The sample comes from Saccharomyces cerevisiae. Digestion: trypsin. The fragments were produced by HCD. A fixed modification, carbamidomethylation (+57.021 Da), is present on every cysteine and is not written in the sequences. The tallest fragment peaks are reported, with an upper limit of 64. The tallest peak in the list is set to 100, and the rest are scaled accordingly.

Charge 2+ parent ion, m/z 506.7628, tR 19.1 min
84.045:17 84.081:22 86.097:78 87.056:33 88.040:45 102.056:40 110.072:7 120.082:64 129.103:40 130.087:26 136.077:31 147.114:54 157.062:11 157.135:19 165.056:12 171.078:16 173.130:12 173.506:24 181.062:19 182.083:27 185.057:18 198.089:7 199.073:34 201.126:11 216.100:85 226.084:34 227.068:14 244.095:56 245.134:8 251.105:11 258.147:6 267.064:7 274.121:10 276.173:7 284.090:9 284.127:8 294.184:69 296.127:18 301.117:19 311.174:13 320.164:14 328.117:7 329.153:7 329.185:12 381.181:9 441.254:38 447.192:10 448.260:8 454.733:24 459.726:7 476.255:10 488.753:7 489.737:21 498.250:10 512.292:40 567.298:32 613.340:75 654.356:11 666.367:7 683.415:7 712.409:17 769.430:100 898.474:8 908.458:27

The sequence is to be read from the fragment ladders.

The precursor sits at m/z 506.7628 with charge 2+, so the neutral mass is 1011.511 Da.

With water plus a proton (19.018) as the starting point, the y ladder from the C-terminus reads:
y1 147.114: +128.096 = K
y2 294.184: +147.070 = F
y3 441.254: +147.070 = F
y4 512.292: +71.038 = A
y5 613.340: +101.048 = T
y6 712.409: +99.069 = V
y7 769.430: +57.021 = G
y8 898.474: +129.044 = E
MH+ - last y ion: 114.04 = N

The b ions, taken from the N-terminus, build up from a proton (1.007):
b2 244.095: +243.088 = a gap (could be D + Q, or E + N, or G + W, in either order)
b3 301.117: +57.022 = G

Matched peptide: NEGVTAFFK. Calculated mass: 1011.503 Da.

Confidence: 99%
Fragment ions: 769.43: y7, 216.10: a2, 613.34: y5, 294.18: y2, 120.08: Imm-F, 244.10: b2, 147.11: y1, 102.06: Imm-E, 512.29: y4, 129.10: y1-18, 441.25: y3, 226.08: b2-18, 87.06: a1, 130.09: y1-17, 84.08: Imm-K-17, 301.12: b3, 712.41: y6, 84.05: Imm-E-18, 227.07: b2-17, 320.16: TAF internal, 329.19: GVTA internal, 173.13: VT-28 internal, 201.13: VT internal, 498.25: prec-17^2, 284.09: b3-17, 898.47: y8, 276.17: y2-18, 258.15: GVT internal